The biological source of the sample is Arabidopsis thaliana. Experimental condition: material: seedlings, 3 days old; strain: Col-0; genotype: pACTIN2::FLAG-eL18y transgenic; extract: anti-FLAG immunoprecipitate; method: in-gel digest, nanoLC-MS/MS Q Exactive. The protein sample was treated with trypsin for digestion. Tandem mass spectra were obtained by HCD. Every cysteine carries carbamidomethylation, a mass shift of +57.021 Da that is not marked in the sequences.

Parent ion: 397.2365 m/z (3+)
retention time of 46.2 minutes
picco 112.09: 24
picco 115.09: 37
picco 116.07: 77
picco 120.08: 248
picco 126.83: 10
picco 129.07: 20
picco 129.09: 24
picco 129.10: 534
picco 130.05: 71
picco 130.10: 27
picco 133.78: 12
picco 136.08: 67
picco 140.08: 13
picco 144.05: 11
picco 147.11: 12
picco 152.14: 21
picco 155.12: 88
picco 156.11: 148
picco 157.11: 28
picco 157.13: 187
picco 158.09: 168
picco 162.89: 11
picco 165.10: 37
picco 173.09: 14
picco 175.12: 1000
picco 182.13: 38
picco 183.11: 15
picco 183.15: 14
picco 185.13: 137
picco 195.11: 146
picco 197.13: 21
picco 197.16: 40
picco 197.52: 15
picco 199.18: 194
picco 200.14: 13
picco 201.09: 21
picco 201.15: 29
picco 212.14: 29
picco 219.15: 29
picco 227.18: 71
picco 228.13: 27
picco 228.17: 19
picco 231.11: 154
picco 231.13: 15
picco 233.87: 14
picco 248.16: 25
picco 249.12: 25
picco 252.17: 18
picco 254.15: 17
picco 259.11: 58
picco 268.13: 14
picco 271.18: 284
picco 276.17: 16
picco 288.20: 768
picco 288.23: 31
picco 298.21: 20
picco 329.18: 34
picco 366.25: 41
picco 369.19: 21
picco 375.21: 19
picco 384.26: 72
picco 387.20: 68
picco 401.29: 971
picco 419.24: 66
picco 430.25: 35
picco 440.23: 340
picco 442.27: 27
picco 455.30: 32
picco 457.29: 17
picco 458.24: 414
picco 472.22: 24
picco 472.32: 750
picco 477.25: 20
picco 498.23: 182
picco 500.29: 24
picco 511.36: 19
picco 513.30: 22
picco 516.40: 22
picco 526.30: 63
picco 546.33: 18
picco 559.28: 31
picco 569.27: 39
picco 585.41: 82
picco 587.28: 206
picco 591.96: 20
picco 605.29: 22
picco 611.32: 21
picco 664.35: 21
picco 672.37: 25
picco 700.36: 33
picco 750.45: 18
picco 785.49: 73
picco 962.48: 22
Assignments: {"imm R-NH3": 112.09, "imm F": 120.08, "y1-H2O": 157.11, "int LA-CO": 157.13, "y1-NH3": 158.09, "int AE-CO": 173.09, "y1": 175.12, "int LA": 185.13, "int LL-CO": 199.18, "int KA": 200.14, "int AE": 201.09, "y3²⁺": 201.15, "int LL": 227.18, "a2": 249.12, "b2-H2O": 259.11, "y2-NH3": 271.18, "int FK": 276.17, "y2": 288.20, "int LAL": 298.21, "int KAE": 329.18, "y3-NH3": 384.26, "b3-H2O": 387.20, "y3": 401.29, "y4-NH3": 455.30, "b4-H2O": 458.24, "y4": 472.32, "y5": 585.41, "b5-H2O": 587.28, "b5": 605.29, "b6-H2O": 700.36, "y7": 785.49}
Hits:
* EFKAELALLR | firm
Mods: none
Theoretical neutral mass: 1188.6867 Da
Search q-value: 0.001
Neutral mass: 1188.688 Da
Stretches of unproven order: E1-K3, A4-E5